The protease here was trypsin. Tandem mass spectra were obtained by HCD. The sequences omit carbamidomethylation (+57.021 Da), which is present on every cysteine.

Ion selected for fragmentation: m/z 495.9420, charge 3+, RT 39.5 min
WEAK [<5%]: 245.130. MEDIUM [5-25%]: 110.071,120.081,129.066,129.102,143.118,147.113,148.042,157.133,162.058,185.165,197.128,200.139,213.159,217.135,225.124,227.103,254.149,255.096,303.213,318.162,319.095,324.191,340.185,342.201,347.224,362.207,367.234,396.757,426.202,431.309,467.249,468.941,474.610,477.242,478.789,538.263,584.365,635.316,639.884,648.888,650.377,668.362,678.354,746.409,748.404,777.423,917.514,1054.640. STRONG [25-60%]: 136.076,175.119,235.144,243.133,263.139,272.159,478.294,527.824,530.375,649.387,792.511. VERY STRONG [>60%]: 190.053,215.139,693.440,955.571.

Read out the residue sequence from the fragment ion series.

The precursor appears at m/z 495.9420 with charge 3+; its neutral mass is 1484.804 Da.

The y ions, taken from the C-terminus, build up from water plus a proton (19.018):
y1 175.119: +156.101 = R
y2 303.213: +128.094 = K
y3 431.309: +128.096 = K
y4 530.375: +99.066 = V
y5 693.440: +163.065 = Y
y6 792.511: +99.071 = V
y7 955.571: +163.060 = Y
y8 1054.640: +99.069 = V
MH+ - last y ion: 431.17 = an unread stretch

Starting from a proton (1.007), the b series reads from the N-terminus:
b1 190.053: +189.046 = M(+15.99) with the terminal +42.01
b2 319.095: +129.042 = E

Joining the ladders at b 319.095 and y 1054.640: 113.08 = L/I

The match is (+42.01)-M(+15.99)EIVYVYVKKR (calculated mass 1484.806 Da). These steps cannot tell L from I.

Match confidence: near certain
Peak annotations:
y1 175.119
y2 303.213
y3 431.309
y4 530.375
y5 693.440
y5++ 347.224
y6 792.511
y6++ 396.757
y7 955.571
y7++ 478.294
y8 1054.640
y8++ 527.824
y9++ 584.365
y10++ 648.888
b1 190.053
b2 319.095
y10-H2O++ 639.884
b2-CH4SO 255.096
b4-CH4SO 467.249
a1 162.058
p-CH4SO+++ 474.610
int IV-CO 185.165
int IV 213.159
int EI-CO 215.139
int EI-H2O 225.124
int VY-CO 235.144
int EI 243.133
int VY 263.139
int EIV-H2O 324.191
int EIV 342.201
int VYV 362.207
int YVY 426.202
imm. Y 136.076